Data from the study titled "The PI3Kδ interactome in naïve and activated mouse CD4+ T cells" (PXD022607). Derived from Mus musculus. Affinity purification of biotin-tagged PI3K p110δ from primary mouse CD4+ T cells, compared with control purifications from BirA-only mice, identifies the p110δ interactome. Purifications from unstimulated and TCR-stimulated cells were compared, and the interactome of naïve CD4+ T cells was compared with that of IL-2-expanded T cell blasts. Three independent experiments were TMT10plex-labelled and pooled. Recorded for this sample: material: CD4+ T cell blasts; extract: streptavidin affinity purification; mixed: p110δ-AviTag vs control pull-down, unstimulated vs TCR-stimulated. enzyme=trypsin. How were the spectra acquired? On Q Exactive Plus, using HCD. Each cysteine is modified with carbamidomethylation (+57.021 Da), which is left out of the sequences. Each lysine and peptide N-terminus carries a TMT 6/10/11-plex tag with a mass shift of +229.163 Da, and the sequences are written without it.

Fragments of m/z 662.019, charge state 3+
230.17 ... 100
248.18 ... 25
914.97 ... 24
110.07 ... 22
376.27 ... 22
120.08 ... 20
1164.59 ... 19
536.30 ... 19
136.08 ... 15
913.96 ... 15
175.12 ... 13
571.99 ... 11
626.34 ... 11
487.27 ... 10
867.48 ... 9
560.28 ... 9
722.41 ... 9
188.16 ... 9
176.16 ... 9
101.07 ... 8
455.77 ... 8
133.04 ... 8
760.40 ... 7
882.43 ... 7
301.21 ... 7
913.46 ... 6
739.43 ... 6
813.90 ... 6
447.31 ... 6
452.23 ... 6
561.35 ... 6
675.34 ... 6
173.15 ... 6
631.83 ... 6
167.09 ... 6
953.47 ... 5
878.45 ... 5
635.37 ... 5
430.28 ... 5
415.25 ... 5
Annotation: 376.27 = y_1, 536.30 = y_2, 635.37 = y_3, 722.41 = y_4, 882.43 = y_5, 953.47 = y_6, 301.21 = b_1, 487.27 = b_3, 631.83 = b_9++, 675.34 = b_10++, 626.34 = b_4-NH3, 739.43 = b_5-NH3, 867.48 = b_6-NH3, 101.07 = imm. Q, 120.08 = imm. F, 133.04 = imm. C(cam), 230.17 = whole tag
Candidate: AADRIQFACSVCK
How sure: 0.99
Next best: none found
Mods: only the fixed ones
Formula: C79[13C]8H144N22[15N]2O24S2
Calculated mass: 1983.0436 Da
Intensity explained: 51%
Backbone bonds with an ion: 8 of 12
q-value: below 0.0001
Protein's organism: Mus musculus
Observed mass: 1983.035 Da
Order not shown by the fragments: A2-D3, R4-F7